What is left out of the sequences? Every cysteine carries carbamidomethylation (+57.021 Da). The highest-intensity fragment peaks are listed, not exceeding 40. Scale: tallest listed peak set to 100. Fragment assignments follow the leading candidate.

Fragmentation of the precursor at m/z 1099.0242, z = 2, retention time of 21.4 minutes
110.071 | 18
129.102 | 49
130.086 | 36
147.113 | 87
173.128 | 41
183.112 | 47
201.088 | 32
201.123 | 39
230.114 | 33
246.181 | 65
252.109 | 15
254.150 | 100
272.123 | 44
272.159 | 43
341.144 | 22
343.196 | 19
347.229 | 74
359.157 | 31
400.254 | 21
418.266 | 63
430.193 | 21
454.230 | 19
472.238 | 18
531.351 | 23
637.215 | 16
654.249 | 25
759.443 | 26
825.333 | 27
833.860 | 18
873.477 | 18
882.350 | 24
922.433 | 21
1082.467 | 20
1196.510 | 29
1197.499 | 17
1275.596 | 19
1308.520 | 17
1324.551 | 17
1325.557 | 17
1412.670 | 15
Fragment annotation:
  110.071 imm. H
  129.102 y1-H2O
  130.086 y1-NH3
  147.113 y1
  173.128 a2
  183.112 b2-H2O
  201.088 int. AE
  201.123 b2
  230.114 int. SAA
  246.181 y2
  252.109 int. NH
  254.150 b3-H2O
  272.123 int. AAE
  272.159 b3
  343.196 b4
  347.229 y3
  359.157 int. SAAE
  400.254 y4-H2O
  418.266 y4
  454.230 b5-H2O
  472.238 b5
  531.351 y5
  759.443 y8
  825.333 b16-NH3++
  833.860 b16++
  873.477 y9
  922.433 b9
  1082.467 b10
  1196.510 b11
  1275.596 y12
  1412.670 y13
Best match: LSAAEAQNHCNQNGGNLATVK
Confidence: 0.99
Chemical formula: C88H145N31O33S
Mass error: -0.2 ppm
Matched intensity: 86%
Bond coverage: 15 of 20
Measured neutral mass: 2196.034 Da

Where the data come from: Conditions of this sample: run type: standard. Fragmentation method: HCD. The peptides are synthetic standards.